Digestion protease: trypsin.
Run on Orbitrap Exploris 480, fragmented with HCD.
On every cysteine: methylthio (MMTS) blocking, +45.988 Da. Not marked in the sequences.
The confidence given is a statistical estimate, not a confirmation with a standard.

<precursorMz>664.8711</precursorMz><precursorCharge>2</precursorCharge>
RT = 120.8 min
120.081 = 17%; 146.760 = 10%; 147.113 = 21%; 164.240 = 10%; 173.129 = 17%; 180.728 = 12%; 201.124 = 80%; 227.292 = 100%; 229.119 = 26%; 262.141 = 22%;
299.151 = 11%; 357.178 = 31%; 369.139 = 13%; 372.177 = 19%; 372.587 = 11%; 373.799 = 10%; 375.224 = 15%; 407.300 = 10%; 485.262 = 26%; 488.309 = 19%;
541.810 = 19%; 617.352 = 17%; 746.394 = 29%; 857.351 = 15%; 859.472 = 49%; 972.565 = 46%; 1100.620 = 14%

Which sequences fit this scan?
DLQLLEEIIDK
Confidence in the match: 99%

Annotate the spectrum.
147.113 y1; 262.141 y2; 375.224 y3; 488.309 y4; 617.352 y5; 746.394 y6; 859.472 y7; 972.565 y8; 1100.620 y9; 229.119 b2; 357.178 b3; 541.810 y9-H2O++; 201.124 a2; 372.177 internal LEE; 485.262 internal LLEE

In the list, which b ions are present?
b2 and b3.

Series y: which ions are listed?
y1, y2, y3, y4, y5, y6, y7, y8 and y9.

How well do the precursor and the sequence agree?
The theoretical value, m/z 664.8690, yields a relative error of +3.1 ppm.